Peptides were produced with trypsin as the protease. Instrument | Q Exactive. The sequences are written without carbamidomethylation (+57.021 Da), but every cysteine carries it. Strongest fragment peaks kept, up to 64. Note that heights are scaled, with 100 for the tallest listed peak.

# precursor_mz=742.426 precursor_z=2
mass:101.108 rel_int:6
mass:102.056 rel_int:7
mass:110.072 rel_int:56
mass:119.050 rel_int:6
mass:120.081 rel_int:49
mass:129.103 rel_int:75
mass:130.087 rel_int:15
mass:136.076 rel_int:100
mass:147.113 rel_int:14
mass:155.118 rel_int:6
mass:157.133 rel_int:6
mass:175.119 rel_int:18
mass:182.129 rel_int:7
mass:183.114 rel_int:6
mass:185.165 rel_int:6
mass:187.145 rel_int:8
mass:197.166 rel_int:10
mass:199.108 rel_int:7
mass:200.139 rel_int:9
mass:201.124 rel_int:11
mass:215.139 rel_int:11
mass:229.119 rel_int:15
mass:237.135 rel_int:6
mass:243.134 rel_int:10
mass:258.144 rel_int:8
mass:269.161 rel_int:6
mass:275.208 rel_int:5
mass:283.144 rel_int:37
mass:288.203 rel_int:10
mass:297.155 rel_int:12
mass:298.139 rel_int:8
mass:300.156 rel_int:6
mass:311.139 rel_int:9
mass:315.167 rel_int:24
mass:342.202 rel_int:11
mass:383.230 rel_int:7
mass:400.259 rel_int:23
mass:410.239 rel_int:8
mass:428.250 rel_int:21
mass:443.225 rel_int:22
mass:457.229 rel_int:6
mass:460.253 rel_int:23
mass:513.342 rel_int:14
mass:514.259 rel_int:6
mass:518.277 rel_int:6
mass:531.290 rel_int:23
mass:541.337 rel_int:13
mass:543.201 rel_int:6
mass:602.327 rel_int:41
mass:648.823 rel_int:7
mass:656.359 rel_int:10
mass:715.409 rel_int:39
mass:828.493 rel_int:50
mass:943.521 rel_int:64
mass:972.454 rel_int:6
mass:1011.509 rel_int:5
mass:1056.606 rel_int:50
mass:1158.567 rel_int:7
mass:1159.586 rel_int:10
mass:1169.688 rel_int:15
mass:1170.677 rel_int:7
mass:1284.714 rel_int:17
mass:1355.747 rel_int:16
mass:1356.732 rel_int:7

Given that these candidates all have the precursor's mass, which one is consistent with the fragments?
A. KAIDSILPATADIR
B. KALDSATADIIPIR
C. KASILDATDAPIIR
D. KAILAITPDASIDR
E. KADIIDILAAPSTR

The answer is E. How many b and y ions match? 7 for A, 7 for B, 7 for C, 4 for D and 16 for E.

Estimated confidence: 99%
Assigned peaks:
m/z 175.119: y1
m/z 460.253: y4
m/z 531.290: y5
m/z 602.327: y6
m/z 715.409: y7
m/z 828.493: y8
m/z 943.521: y9
m/z 1056.606: y10
m/z 1169.688: y11
m/z 1284.714: y12
m/z 1355.747: y13
m/z 200.139: b2
m/z 315.167: b3
m/z 428.250: b4
m/z 541.337: b5
m/z 656.359: b6
m/z 443.225: y4-17
m/z 514.259: y5-17
m/z 182.129: b2-18
m/z 183.114: b2-17
m/z 297.155: b3-18
m/z 298.139: b3-17
m/z 410.239: b4-18
m/z 101.108: a1
m/z 513.342: a5
m/z 201.124: internal DI-28
m/z 229.119: internal DI
m/z 300.156: internal ADI
m/z 342.202: internal DII
m/z 457.229: internal DIID